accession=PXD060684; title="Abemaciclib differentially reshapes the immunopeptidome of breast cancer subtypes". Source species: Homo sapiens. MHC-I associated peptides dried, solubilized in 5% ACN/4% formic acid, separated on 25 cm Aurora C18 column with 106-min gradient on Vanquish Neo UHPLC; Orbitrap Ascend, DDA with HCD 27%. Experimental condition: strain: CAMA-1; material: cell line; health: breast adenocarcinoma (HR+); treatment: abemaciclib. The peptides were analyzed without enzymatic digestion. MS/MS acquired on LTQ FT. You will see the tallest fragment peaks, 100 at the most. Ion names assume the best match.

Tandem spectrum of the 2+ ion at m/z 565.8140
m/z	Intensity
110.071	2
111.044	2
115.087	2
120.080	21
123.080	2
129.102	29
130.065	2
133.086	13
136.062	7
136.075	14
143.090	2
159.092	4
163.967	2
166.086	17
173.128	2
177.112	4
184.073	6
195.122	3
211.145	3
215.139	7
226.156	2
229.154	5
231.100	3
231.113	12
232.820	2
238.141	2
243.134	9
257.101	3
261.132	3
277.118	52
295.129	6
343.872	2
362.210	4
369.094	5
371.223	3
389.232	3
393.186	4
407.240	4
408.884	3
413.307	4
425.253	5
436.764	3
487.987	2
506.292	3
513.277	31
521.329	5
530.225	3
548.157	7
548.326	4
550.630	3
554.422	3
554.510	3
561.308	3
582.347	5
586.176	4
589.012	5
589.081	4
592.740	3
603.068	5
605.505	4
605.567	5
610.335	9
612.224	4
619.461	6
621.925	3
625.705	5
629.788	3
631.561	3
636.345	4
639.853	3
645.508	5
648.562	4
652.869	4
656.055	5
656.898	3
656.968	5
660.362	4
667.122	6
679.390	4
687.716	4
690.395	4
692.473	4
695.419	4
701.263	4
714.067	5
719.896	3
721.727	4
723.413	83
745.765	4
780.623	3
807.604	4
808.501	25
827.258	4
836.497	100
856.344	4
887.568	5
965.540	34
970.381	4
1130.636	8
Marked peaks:
mz,ion
166.086,y1
295.129,y2
513.277,b4
610.335,b5
723.413,b6
362.210,b6²⁺
836.497,b7
965.540,b8
277.118,y2-H2O
695.419,a6
808.501,a7
211.145,int PL
215.139,int IE-CO
243.134,int IE
120.080,immonium F
Sequences that fit:
#1 RIQDPLIEF	98%
PTMs: none | Monoisotopic mass: 1129.6132 Da | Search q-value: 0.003 | Taxon: Homo sapiens | Stretches of unproven order: R1-D4